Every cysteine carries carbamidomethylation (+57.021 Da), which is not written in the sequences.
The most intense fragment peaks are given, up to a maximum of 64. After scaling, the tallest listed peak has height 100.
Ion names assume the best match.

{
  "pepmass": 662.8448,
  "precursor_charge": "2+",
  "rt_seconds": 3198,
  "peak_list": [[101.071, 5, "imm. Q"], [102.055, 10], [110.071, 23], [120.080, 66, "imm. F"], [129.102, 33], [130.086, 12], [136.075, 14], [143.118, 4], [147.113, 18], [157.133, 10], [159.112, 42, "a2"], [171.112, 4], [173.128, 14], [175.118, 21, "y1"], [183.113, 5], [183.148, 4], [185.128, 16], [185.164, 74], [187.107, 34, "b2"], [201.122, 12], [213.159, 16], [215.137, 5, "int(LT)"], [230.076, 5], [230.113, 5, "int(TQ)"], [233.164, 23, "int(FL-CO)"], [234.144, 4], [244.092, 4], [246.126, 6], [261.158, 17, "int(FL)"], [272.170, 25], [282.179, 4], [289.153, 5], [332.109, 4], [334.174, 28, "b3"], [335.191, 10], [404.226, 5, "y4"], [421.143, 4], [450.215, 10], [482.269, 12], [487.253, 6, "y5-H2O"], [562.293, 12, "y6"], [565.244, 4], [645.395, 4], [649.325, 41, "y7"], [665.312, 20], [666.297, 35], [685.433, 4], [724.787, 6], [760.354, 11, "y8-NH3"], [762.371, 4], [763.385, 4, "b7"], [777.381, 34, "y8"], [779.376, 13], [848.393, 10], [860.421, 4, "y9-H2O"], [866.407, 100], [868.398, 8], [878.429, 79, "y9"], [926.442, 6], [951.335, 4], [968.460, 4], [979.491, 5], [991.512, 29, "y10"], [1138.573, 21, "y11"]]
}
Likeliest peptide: SVFLTQSGTGTAR
Certainty: almost certain
Other candidates: n/a
Modified residues: none
Monoisotopic mass: 1323.6783 Da
Error: -2.4 ppm
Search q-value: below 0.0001
Organism: Mytilus edulis
Observed mass: 1323.675 Da

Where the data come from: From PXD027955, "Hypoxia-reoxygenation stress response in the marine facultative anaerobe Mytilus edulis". Species sampled: Mytilus edulis. Conditions of this sample: material: digestive gland mitochondria; extract: phosphoprotein enrichment; treatment: hypoxia-reoxygenation (10 min anoxia, 15 min reoxygenation). Peptides were produced with trypsin as the protease. Recorded on Q Exactive.